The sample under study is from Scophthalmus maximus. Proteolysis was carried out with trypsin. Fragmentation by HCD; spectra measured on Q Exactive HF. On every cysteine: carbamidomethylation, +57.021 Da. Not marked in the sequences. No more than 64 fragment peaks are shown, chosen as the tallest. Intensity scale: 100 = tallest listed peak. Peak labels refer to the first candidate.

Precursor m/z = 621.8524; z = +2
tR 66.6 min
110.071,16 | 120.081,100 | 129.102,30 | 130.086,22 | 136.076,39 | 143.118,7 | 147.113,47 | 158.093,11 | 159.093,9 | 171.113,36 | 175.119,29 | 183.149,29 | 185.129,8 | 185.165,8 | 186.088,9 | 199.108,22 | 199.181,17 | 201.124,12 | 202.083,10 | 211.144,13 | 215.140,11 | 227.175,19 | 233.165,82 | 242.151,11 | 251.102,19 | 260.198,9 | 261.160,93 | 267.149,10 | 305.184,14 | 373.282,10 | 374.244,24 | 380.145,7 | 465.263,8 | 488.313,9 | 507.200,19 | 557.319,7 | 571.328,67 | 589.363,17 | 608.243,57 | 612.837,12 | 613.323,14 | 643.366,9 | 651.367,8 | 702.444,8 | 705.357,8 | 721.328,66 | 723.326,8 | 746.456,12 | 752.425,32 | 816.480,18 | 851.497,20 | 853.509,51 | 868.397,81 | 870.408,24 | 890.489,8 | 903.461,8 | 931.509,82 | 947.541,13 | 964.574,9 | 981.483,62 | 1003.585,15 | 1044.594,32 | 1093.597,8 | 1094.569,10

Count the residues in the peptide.
The peptide is 11 residues long.

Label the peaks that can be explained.
147.113 = y1 +K, 260.198 = y2 +L, 373.282 = y3 +L, 488.313 = y4 +D, 589.363 = y5 +T, 702.444 = y6 +L, 816.480 = y7 +N, 931.509 = y8 +D, 1044.594 = y9 +I, 571.328 = y10++ +P, 199.108 = b2 +TP, 870.408 = b8, 129.102 = y1-H2O, 130.086 = y1-NH3, 171.113 = a2, 612.837 = precursor-H2O++

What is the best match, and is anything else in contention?
1. TPIDNLTDLLK	confident, 99%

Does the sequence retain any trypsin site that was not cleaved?
No.

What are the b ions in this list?
b2 and b8.

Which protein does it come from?
Desmoplakin-like (F2P81_000545, A0A6A4TXT8), residues 486 to 496 (not unique: other genes encoding it, 2).